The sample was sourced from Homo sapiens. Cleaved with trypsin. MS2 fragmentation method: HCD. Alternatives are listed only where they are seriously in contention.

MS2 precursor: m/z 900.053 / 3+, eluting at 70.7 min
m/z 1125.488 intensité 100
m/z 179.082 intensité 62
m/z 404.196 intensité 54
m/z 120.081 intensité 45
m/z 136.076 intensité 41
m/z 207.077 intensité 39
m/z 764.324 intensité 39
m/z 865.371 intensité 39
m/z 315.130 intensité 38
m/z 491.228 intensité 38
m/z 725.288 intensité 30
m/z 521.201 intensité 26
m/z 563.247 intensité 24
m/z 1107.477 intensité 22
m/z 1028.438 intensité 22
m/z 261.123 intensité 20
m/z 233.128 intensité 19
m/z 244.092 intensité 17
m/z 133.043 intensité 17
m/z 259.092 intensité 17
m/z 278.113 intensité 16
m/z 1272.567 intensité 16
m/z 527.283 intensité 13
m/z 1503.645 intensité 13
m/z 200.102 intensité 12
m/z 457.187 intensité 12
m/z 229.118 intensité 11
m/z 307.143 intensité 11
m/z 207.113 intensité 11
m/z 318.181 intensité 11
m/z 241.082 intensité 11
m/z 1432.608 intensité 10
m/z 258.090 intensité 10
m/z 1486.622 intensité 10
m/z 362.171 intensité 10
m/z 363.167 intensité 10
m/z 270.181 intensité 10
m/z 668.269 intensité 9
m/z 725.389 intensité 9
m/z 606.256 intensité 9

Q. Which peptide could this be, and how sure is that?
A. [+43.0058]-YAQDFGLVEEAC[+57.0215]FPYTGTDSPC[+57.0215]K
ID confidence: 99%

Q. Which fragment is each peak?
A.
1125.488 → y10
179.082 → a1
404.196 → y3
120.081 → imm F
136.076 → imm Y
207.077 → b1
764.324 → y7
865.371 → y8
315.130 → internal AQD
491.228 → y4
725.288 → b6
521.201 → b4
563.247 → y10^2+
1107.477 → y10-H2O
1028.438 → y9
261.123 → internal PY
233.128 → internal PY-CO
244.092 → internal QD
133.043 → imm C(cam)
259.092 → internal EE
278.113 → b2
1272.567 → y11
200.102 → internal AQ
229.118 → internal VE
307.143 → y2
318.181 → internal FGL
241.082 → internal EE-H2O
258.090 → internal PC[+57.0215]
362.171 → internal PYT
270.181 → internal GLV
668.269 → b5
606.256 → y5